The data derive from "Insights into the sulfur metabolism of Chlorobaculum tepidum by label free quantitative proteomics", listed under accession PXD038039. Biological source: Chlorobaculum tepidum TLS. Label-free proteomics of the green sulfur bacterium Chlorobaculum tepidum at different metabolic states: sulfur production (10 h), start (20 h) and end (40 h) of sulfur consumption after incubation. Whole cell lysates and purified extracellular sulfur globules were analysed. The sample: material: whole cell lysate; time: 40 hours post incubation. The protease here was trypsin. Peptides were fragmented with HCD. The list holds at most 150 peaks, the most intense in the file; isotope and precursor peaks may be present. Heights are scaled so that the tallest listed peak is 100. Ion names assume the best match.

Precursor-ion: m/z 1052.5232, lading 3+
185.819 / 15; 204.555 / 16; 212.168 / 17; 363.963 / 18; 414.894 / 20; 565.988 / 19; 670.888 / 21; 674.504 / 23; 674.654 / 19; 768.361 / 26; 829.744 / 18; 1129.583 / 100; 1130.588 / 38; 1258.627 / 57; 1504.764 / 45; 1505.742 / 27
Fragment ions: 1129.58 -> y10 | 1130.59 -> y10 M+1 | 1258.63 -> y11 | 1504.76 -> y13
Top candidate: LPGYIQDYSQTGQTVFVEPAETLEISNR
Est. probability: 60%
Precursor neutral mass: 3154.548 Da